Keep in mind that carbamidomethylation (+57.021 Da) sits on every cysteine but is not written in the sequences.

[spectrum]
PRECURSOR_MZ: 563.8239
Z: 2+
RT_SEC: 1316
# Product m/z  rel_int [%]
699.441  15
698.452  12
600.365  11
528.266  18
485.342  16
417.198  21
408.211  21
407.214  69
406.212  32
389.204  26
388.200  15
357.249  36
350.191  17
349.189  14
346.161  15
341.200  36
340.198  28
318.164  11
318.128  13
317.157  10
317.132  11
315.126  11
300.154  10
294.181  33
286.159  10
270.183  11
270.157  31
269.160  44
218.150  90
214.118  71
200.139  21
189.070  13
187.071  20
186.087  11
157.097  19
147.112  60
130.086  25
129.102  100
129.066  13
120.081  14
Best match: GAGEIVN(+0.98)KPIK
Match confidence: almost certain, 98%
Modifications: deamidation on N7; Theoretical neutral mass: 1125.6394 Da; Error: -5.4 ppm; Matched intensity: 28%; Order not shown by the fragments: G1-A2, P9-I10
Peak assignments: 147.112 y1, 357.249 y3, 485.342 y4, 600.365 y5, 699.441 y6, 129.066 b2, 186.087 b3, 315.126 b4, 129.102 y1-H2O, 130.086 y1-NH3

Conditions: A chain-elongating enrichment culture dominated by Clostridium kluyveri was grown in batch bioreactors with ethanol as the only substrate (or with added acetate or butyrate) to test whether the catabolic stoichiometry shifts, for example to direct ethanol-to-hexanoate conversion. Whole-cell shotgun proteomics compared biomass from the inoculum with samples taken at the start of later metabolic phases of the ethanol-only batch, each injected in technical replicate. Sample conditions: organism: Clostridium kluyveri-dominated enrichment culture; material: cell pellet; medium: mineral medium. Digested with trypsin. Which instrument and fragmentation? Q Exactive and HCD.